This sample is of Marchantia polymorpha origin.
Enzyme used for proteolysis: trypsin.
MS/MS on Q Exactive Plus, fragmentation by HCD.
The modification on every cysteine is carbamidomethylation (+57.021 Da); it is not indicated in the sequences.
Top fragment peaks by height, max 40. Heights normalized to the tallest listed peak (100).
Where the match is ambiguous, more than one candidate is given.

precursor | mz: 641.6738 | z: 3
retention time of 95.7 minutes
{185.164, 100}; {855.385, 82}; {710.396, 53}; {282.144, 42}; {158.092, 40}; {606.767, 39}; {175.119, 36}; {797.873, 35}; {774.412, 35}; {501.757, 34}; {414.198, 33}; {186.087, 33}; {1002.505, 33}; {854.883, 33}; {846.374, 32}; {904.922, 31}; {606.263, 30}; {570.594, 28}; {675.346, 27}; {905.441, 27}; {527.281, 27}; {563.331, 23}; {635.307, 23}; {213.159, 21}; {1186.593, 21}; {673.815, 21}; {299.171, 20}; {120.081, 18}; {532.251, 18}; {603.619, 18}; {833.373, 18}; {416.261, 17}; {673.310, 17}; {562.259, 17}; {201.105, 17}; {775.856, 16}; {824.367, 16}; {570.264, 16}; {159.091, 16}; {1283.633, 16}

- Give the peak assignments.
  [(282.144, "b3-NH3"), (158.092, "a2"), (774.412, "y6"), (501.757, "y8^2"), (414.198, "b4"), (186.087, "b2"), (1002.505, "y8"), (675.346, "y5"), (527.281, "b5"), (1186.593, "y10"), (299.171, "b3"), (562.259, "y4"), (159.091, "immonium W"), (1283.633, "y11")]

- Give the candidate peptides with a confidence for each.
  NALDLLPPSPMVLDNWK
Confidence: 99%
Other possibilities: none close

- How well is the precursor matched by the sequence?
  From the calculated m/z, 641.6730, an error of +1.2 ppm follows.

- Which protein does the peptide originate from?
  Uncharacterized protein (AXG93_1231s1040, A0A176VRN6), residues 305 to 321; number of other genes with the same peptide: 1.